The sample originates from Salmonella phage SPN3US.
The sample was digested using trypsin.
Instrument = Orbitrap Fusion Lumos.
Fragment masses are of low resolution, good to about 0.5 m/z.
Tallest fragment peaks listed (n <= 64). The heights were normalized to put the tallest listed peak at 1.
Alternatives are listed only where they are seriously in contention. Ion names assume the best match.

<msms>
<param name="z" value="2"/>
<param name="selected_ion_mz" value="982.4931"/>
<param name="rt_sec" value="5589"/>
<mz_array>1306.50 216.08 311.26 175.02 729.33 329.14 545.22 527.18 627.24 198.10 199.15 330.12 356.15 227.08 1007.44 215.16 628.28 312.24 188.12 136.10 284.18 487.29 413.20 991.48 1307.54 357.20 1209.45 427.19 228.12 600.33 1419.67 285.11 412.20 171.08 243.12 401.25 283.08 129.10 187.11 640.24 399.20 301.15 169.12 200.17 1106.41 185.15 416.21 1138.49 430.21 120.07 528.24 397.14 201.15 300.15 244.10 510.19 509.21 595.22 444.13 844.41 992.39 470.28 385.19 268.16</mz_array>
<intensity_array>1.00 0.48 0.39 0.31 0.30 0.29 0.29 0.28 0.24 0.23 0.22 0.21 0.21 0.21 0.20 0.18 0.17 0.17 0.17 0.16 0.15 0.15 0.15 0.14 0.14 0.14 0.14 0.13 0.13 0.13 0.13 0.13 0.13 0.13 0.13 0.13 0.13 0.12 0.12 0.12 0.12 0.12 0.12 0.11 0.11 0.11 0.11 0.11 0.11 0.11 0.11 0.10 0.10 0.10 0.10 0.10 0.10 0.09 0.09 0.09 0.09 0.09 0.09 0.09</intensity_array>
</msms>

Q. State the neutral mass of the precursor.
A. 1962.972 Da. Working: subtract the proton mass 1.00728 from the m/z, then multiply by 2.

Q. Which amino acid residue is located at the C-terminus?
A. Arginine, i.e. R.

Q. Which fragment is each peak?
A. 175.02: y(1), 416.21: y(3), 487.29: y(4), 600.33: y(5), 729.33: y(6), 844.41: y(7), 1007.44: y(8), 1138.49: y(9), 1209.45: y(10), 1306.50: y(11), 1419.67: y(12), 216.08: b(2), 329.14: b(3), 430.21: b(4), 545.22: b(5), 399.20: y(3)-NH3, 198.10: b(2)-H2O, 311.26: b(3)-H2O, 412.20: b(4)-H2O, 413.20: b(4)-NH3, 527.18: b(5)-H2O, 640.24: b(6)-H2O, 188.12: a(2), 301.15: a(3), 136.10: imm. Y, 1307.54: y(11) 13C

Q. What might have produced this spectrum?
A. NTITDLPAMYDELAQIR (confidence 99%)

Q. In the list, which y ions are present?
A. y1, y3, y4, y5, y6, y7, y8, y9, y10, y11 and y12.

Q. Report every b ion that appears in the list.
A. b2, b3, b4 and b5.

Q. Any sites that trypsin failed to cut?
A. No missed sites.